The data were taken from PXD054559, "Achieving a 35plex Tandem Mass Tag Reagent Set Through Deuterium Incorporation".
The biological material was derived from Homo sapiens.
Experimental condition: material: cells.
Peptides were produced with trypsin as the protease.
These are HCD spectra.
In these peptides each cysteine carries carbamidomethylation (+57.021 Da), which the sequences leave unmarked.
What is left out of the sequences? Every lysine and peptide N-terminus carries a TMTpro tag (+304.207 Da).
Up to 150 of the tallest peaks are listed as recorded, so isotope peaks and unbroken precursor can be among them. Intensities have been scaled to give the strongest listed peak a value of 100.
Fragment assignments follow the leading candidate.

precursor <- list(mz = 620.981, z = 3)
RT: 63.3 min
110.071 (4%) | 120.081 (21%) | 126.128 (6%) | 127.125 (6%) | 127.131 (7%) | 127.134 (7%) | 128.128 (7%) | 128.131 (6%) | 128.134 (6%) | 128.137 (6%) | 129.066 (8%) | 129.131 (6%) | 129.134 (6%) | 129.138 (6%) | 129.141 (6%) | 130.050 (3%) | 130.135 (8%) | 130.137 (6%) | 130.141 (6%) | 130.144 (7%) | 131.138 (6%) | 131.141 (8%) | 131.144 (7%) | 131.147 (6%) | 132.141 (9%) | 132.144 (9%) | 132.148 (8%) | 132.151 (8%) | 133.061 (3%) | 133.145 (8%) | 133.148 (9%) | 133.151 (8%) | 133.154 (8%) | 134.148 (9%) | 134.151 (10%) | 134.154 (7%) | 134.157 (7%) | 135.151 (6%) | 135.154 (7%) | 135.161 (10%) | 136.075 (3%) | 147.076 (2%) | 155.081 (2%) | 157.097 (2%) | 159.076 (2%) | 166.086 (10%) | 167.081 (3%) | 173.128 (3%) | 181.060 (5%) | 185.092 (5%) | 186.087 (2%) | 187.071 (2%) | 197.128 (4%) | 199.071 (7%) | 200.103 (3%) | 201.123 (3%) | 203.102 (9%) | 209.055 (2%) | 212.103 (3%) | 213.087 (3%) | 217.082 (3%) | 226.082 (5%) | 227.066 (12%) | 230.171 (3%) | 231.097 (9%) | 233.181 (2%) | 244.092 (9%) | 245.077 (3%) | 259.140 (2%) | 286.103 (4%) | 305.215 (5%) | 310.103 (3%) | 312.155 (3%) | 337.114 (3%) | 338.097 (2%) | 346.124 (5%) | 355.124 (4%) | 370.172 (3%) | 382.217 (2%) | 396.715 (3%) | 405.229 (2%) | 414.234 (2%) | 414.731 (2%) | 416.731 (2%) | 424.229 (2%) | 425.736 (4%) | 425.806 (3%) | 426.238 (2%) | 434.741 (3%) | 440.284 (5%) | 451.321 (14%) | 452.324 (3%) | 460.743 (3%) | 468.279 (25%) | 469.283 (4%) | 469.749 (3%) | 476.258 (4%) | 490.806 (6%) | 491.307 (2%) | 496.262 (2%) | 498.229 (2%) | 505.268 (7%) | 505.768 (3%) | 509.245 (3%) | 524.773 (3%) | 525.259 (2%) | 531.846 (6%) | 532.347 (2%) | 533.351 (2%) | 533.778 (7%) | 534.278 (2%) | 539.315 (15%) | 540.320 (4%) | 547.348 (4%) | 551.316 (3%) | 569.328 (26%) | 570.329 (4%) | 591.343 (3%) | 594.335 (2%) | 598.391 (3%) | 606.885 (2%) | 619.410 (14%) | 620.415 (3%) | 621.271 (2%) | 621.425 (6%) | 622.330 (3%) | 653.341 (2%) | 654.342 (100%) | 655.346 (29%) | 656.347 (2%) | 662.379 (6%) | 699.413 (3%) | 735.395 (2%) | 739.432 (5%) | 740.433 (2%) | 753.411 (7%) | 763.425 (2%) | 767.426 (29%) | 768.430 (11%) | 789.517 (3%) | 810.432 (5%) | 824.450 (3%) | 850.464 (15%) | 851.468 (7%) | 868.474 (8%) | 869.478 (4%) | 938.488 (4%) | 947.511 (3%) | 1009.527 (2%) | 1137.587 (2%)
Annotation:
| m/z | ion |
|---|---|
| 166.086 | y1 |
| 468.279 | b1 |
| 569.328 | b2 |
| 753.411 | b4 |
| 810.432 | b5 |
| 938.488 | b6 |
| 1009.527 | b7 |
| 1137.587 | b9 |
| 551.316 | b2-H2O |
| 735.395 | b4-H2O |
| 440.284 | a1 |
| 200.103 | int(AGA) |
| 370.172 | int(PSGQ) |
| 498.229 | int(PSGQAG) |
| 120.081 | imm. F |
| 136.075 | imm. Y |
| 305.215 | cleaved tag |
| 126.128 | reporter ion |
| 127.125 | reporter ion |
| 127.131 | reporter ion |
| 127.134 | reporter ion |
| 128.128 | reporter ion |
| 128.131 | reporter ion |
| 128.134 | reporter ion |
| 128.137 | reporter ion |
| 129.131 | reporter ion |
| 129.134 | reporter ion |
| 129.138 | reporter ion |
| 129.141 | reporter ion |
| 130.135 | reporter ion |
| 130.137 | reporter ion |
| 130.141 | reporter ion |
| 130.144 | reporter ion |
| 131.138 | reporter ion |
| 131.141 | reporter ion |
| 131.144 | reporter ion |
| 131.147 | reporter ion |
| 132.141 | reporter ion |
| 132.144 | reporter ion |
| 132.148 | reporter ion |
| 132.151 | reporter ion |
| 133.145 | reporter ion |
| 133.148 | reporter ion |
| 133.151 | reporter ion |
| 133.154 | reporter ion |
| 134.148 | reporter ion |
| 134.151 | reporter ion |
| 134.154 | reporter ion |
| 134.157 | reporter ion |
| 135.151 | reporter ion |
| 135.154 | reporter ion |
| 135.161 | reporter ion |
| 469.283 | b1 iso1 |
| 570.329 | b2 iso1 |
Shortlist:
1. YTPSGQAGAAASESLF 99%
Modifications: only the fixed ones
Chemical formula: C76[13C]7H126N18[15N]2O28
Calculated mass: 1859.9226 Da
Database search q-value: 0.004
Protein match: Fructose-bisphosphate aldolase A (ALDOA, P04075)
Residues: 343-358
Residues the ladder does not order: P3-S4, G8-A9, A10-L15